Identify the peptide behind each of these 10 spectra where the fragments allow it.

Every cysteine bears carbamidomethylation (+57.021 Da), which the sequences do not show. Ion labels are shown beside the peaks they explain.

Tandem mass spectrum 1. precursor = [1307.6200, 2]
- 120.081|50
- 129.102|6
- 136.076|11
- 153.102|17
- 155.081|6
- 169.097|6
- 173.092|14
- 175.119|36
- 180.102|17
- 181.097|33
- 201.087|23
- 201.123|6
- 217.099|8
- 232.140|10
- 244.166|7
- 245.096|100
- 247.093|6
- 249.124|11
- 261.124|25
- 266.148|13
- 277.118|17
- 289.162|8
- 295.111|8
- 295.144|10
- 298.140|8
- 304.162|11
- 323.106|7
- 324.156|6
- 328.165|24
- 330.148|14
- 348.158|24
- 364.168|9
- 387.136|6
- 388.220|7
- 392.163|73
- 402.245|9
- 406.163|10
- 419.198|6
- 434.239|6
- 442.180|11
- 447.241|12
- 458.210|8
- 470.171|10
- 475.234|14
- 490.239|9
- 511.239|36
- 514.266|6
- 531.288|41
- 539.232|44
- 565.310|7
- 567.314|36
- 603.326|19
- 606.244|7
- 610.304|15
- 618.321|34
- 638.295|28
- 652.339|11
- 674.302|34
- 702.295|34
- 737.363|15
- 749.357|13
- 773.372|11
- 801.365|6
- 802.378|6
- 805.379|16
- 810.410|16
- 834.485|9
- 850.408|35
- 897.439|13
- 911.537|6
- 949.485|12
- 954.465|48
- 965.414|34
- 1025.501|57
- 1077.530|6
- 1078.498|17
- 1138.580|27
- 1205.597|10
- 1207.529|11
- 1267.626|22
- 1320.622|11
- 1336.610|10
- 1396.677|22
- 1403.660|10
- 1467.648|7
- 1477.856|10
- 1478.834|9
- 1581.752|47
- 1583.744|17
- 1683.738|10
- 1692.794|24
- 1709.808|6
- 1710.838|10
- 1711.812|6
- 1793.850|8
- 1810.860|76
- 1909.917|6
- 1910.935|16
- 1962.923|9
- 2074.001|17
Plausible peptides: no reliable match

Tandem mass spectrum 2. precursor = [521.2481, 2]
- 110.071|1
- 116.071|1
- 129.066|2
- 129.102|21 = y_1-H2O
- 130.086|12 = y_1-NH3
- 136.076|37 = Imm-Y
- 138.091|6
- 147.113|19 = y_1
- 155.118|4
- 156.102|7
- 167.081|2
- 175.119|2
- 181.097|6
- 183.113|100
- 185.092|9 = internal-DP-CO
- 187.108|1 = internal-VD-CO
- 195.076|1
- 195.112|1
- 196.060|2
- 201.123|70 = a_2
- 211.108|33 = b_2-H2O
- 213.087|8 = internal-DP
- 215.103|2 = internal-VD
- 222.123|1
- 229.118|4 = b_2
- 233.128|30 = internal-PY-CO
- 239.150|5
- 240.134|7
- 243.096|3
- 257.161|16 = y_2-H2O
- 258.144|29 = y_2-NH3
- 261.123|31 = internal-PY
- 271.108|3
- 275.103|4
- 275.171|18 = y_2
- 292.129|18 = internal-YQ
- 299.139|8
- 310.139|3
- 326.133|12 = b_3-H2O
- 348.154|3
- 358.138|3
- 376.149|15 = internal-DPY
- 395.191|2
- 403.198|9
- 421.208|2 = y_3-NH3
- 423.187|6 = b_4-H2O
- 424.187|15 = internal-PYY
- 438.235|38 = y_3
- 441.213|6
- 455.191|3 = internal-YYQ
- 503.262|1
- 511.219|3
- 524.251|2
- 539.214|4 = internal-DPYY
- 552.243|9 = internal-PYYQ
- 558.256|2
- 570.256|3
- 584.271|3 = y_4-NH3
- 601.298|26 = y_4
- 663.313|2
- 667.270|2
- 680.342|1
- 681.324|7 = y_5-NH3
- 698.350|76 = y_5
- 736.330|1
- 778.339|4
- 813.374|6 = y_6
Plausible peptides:
#1 EVDPYYQK, very strong, 98%
Calculated monoisotopic mass: 1040.4815 Da
Backbone bonds with an ion: 6 of 7
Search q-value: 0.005

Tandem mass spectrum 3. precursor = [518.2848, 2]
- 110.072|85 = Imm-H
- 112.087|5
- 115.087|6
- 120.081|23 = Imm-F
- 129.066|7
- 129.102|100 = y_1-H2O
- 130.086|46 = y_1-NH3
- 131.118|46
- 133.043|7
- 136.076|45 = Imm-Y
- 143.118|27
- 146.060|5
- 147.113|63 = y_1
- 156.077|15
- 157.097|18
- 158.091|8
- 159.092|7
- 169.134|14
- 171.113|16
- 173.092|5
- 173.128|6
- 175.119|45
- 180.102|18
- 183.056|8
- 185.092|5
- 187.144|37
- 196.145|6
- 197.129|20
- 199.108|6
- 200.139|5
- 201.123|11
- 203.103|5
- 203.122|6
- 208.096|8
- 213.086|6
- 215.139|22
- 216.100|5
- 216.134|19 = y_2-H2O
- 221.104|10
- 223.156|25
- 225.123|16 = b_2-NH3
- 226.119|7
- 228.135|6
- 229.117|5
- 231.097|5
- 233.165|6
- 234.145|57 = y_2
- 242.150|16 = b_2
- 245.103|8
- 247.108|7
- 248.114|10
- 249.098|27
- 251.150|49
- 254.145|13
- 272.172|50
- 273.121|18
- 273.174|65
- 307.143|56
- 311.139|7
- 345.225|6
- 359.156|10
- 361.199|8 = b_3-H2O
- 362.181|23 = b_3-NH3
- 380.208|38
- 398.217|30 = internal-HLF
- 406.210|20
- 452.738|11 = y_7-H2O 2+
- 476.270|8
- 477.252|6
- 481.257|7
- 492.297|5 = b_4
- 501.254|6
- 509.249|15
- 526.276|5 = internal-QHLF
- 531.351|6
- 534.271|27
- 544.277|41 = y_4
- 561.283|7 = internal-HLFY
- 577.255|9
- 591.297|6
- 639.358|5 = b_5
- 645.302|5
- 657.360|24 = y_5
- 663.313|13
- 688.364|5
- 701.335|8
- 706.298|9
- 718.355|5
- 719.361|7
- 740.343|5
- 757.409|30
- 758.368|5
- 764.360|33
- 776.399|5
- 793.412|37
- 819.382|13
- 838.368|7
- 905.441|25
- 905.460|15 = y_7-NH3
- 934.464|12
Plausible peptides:
#1 IQHLFYSK, strong, 85%
Calculated monoisotopic mass: 1034.5549 Da
Backbone bonds with an ion: 6 of 7
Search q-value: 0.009

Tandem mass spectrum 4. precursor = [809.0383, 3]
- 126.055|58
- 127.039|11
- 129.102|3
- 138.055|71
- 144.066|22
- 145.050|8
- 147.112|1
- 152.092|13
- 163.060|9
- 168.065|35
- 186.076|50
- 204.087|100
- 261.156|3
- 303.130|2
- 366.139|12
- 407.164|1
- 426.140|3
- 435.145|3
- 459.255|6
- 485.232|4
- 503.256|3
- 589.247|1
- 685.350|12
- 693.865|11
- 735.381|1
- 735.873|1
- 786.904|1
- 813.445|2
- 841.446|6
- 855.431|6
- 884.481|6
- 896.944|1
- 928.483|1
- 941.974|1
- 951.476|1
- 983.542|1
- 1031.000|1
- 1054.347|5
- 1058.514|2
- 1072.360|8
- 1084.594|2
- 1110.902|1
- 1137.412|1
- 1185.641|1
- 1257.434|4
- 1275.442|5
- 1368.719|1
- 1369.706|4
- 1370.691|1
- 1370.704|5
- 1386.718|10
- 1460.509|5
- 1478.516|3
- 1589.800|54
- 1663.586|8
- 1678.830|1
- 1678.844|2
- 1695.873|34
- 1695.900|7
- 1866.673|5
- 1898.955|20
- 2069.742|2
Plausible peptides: none found

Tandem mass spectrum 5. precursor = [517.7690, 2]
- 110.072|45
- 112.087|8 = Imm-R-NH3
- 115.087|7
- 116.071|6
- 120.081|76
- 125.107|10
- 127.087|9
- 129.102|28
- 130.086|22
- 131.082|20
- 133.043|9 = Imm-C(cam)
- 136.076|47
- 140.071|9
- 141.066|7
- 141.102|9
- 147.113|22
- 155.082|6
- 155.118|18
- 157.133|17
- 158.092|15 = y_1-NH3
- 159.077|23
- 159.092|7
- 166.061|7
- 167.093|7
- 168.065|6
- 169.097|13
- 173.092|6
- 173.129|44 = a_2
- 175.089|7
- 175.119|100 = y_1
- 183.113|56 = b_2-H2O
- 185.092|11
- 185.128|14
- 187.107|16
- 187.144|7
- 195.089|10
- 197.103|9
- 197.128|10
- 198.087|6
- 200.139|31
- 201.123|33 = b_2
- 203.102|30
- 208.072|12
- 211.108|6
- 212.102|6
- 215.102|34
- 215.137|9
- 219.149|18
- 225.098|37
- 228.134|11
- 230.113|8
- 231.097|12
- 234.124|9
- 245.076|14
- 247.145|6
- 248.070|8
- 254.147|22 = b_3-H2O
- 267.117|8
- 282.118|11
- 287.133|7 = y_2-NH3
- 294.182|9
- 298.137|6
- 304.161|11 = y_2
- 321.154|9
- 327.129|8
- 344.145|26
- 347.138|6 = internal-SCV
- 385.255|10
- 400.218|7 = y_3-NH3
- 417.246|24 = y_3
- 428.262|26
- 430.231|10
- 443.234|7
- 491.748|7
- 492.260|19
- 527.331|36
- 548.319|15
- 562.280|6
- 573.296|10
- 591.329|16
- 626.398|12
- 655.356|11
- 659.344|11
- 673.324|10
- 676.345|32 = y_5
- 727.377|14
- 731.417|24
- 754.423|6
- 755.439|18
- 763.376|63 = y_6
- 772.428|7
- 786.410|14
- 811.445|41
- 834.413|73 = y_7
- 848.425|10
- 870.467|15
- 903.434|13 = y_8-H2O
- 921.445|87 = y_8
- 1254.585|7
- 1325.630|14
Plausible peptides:
#1 LSASCVLER, very strong, 99%
Calculated monoisotopic mass: 1033.5226 Da
Backbone bonds with an ion: 7 of 8
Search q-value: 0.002

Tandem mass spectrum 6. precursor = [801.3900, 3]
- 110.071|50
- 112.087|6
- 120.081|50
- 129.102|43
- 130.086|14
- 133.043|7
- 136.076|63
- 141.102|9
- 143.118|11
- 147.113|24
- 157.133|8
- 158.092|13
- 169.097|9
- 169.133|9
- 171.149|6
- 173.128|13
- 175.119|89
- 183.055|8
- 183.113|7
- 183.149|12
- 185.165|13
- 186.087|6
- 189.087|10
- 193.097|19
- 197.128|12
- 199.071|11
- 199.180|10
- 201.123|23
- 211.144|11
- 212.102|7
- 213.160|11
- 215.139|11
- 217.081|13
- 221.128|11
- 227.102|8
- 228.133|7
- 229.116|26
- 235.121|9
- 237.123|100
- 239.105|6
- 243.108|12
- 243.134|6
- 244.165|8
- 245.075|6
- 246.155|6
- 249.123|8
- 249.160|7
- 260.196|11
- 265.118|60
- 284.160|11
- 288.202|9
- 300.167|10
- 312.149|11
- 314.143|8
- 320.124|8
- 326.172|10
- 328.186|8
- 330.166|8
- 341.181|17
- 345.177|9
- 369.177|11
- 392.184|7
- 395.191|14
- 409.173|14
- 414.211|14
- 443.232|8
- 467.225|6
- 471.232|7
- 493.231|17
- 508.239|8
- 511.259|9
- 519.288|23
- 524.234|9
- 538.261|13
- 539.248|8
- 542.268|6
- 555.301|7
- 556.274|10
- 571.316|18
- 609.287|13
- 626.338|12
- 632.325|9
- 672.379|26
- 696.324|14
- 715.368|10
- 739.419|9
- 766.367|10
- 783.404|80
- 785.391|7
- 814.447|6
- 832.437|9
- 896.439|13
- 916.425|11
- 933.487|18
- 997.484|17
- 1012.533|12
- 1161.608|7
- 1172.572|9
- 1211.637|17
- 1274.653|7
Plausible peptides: no reliable match

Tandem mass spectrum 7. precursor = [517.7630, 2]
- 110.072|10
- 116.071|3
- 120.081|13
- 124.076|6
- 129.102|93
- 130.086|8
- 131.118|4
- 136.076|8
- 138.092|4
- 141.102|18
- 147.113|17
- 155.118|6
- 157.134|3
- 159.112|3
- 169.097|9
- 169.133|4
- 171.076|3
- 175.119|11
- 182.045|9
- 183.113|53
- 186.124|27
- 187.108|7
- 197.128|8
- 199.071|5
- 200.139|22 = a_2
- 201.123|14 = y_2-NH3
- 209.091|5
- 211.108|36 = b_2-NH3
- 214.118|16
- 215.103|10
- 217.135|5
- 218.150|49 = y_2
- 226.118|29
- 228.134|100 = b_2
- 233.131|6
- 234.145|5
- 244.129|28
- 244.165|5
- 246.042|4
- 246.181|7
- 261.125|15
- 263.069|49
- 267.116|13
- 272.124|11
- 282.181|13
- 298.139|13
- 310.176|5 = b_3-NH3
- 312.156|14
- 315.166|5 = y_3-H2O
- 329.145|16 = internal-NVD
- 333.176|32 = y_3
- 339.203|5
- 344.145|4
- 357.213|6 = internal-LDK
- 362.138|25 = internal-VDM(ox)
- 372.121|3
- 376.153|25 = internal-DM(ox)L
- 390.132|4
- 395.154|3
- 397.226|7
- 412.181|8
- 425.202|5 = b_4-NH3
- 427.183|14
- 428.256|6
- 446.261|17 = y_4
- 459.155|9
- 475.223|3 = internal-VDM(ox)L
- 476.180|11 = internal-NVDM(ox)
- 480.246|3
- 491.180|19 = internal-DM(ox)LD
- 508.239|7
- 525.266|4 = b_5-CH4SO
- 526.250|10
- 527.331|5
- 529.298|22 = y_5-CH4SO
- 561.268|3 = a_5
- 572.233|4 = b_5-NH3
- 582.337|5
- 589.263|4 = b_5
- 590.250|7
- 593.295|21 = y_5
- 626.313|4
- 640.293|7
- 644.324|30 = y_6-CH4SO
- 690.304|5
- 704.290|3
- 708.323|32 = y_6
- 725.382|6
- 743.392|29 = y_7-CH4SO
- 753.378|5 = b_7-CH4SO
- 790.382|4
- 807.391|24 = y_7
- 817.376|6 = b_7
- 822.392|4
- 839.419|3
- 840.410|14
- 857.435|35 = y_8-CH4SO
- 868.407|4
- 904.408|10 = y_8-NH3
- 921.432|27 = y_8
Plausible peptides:
#1 INVDM(ox)LDKA, very strong, 99%
Calculated monoisotopic mass: 1033.5114 Da
Backbone bonds with an ion: 7 of 8
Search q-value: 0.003

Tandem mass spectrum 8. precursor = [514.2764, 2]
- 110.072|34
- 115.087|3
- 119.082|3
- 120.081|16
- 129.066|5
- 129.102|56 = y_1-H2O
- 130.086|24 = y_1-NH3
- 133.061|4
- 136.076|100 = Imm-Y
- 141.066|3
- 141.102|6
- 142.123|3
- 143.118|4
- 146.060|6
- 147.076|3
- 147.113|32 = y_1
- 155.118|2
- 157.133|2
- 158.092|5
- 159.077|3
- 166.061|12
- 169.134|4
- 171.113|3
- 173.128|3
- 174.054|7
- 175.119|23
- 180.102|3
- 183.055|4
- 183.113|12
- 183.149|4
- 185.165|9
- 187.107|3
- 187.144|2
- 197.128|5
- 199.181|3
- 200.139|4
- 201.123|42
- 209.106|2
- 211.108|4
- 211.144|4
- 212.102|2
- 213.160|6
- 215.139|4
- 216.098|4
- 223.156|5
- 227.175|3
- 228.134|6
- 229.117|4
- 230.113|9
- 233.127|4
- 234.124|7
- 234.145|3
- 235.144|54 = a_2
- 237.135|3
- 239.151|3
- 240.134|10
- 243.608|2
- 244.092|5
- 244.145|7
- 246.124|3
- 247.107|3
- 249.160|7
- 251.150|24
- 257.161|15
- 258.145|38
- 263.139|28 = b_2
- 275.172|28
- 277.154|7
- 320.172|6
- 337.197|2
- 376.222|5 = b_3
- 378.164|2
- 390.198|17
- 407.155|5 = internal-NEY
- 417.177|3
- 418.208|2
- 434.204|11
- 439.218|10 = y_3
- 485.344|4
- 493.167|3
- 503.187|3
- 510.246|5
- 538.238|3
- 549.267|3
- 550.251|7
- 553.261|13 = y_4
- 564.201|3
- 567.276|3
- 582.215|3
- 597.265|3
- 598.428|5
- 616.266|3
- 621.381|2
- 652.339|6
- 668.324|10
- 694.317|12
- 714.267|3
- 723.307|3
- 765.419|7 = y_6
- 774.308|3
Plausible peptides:
#1 YVIVNEYK, weak, 45%

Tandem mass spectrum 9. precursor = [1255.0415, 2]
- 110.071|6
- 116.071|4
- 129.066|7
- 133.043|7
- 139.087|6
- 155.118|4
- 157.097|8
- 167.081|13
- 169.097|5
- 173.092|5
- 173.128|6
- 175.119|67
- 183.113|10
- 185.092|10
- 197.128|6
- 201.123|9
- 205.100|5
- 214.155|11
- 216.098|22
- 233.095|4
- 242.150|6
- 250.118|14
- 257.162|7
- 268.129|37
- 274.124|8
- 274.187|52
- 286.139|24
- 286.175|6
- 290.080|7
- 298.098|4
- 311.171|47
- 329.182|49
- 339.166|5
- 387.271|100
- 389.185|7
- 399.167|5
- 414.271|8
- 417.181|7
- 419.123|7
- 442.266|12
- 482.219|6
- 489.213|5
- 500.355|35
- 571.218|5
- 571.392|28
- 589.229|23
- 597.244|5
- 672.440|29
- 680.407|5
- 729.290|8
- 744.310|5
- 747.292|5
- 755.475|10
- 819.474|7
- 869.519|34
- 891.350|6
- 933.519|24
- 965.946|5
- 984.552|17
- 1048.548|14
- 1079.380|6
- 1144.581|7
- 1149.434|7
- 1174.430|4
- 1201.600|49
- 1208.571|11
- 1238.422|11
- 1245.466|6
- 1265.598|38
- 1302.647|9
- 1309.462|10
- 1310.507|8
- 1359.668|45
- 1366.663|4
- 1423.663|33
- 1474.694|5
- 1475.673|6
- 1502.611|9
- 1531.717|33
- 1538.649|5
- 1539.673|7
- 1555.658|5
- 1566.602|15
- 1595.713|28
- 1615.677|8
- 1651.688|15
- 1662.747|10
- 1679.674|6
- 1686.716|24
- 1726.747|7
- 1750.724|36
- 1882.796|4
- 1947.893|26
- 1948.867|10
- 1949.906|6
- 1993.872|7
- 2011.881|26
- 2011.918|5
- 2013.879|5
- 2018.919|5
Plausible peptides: no confident match

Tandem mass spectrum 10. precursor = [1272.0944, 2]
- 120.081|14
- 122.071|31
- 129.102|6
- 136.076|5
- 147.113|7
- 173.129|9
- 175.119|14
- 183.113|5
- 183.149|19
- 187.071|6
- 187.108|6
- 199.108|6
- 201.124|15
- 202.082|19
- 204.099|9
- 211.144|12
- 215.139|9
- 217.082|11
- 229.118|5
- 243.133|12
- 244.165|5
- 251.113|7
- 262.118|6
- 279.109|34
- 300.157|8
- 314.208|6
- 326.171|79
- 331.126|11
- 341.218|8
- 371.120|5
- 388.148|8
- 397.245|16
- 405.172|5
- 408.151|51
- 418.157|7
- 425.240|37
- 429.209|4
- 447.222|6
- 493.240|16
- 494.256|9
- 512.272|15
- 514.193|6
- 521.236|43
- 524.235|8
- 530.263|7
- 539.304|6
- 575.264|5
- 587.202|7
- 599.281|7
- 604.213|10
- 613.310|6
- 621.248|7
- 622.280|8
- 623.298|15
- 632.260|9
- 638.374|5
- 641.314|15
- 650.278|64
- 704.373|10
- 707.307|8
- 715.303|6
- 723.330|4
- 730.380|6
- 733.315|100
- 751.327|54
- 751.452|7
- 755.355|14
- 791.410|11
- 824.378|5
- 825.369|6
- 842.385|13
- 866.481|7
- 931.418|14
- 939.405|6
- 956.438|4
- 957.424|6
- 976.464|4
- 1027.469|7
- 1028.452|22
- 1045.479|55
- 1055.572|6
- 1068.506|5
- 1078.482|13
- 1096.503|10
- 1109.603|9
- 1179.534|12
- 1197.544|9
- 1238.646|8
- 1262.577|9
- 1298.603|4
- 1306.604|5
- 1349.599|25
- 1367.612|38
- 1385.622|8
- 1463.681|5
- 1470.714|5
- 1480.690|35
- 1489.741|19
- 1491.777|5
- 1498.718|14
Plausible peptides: no reliable match

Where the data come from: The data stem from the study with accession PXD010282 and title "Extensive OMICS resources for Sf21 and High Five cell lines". Species in the dataset: Spodoptera frugiperda and Trichoplusia ni. enzyme=trypsin. The software merged each recognised isotope cluster into one peak at charge 1.